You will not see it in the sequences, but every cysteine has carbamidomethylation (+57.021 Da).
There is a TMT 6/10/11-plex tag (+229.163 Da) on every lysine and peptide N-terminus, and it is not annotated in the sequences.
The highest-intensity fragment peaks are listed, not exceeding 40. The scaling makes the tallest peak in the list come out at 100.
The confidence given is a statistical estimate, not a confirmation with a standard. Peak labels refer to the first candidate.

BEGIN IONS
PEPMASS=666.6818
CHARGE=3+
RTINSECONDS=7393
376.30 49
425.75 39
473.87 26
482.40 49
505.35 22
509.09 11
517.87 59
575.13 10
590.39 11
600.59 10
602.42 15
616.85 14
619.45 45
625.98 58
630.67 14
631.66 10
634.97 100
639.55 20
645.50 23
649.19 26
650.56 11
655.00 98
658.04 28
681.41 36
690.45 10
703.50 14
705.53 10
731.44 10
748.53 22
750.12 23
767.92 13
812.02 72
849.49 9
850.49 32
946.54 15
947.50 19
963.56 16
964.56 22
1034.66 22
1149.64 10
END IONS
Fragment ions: 376.30 is y1, 505.35 is y2, 619.45 is y3, 748.53 is y4, 849.49 is y5, 964.56 is y6, 590.39 is b3, 703.50 is b4, 850.49 is b5, 963.56 is b6, 482.40 is b6 2+, 1034.66 is b7, 517.87 is b7 2+, 1149.64 is b8, 625.98 is b9 2+, 690.45 is b10 2+, 812.02 is b12 2+, 602.42 is y3-NH3, 731.44 is y4-NH3, 946.54 is y6-H2O, 947.50 is y6-NH3, 639.55 is y9-H2O 2+, 616.85 is b9-H2O 2+, 681.41 is b10-H2O 2+
First choice: CSILM[Oxidation]LADTENEK
Reliability: almost certain
Other candidates: -
Chemical formula: C78[13C]8H146N18[15N]2O29S2 | Calculated mass: 1997.0215 Da | Share of listed intensity explained: 59% | Cleavages seen: 10 of 12 | Protein match: Serine/threonine-protein kinase MRCK alpha (CDC42BPA, Q5VT25) | Neutral mass: 1997.024 Da | Order not fixed by the main ion series: C1-I3

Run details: Material from Homo sapiens was analysed. Sample conditions: run type: fraction series; strain: Jurkat; material: cells; health: T-cell acute lymphoblastic leukemia cell line; time: 4 hours; tmt channels: vehicle (DMSO) x3, ALV1 1 µM, ALV2 1 µM; fraction: 22. The proteins had been digested by trypsin. Mass spectrometer: Orbitrap Fusion Lumos. Fragmentation method: CID. MS2 resolution: low (0.5 m/z tolerance).